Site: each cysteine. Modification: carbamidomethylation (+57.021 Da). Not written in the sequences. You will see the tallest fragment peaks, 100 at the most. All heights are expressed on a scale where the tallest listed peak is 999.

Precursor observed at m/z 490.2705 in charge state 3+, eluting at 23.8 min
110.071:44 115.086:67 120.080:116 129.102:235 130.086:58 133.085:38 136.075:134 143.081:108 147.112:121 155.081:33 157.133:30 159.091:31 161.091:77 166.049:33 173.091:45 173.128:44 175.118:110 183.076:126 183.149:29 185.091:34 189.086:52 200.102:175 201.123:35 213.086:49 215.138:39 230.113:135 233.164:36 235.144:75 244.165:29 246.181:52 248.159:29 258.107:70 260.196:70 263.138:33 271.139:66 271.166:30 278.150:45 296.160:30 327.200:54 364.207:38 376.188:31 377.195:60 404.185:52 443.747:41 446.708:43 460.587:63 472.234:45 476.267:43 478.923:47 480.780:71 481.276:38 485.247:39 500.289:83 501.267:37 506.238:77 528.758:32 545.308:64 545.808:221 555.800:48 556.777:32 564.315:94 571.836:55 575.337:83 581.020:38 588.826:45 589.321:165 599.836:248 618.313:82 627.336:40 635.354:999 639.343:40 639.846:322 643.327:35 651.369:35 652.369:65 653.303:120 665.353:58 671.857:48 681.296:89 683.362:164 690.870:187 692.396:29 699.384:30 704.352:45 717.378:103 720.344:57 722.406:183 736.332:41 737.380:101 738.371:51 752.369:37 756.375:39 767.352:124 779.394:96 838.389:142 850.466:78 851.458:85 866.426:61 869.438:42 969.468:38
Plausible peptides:
#1 AQAAQLIEQANRR (prob. 0.99)
Formula: C60H105N23O20
Calculated mass: 1467.7906 Da
Precursor neutral mass: 1467.790 Da
Assigned peaks: 175.118 [y1], 443.747 [y7++], 500.289 [y8++], 564.315 [y9++], 599.836 [y10++], 635.354 [y11++], 699.384 [y12++], 200.102 [b2], 271.139 [b3], 627.336 [y5-NH3], 756.375 [y6-NH3], 555.800 [y9-NH3++], 690.870 [y12-NH3++], 183.076 [b2-NH3]

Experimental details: The protein sample was treated with trypsin for digestion. Fragment spectra were generated by HCD and measured on LTQ Orbitrap.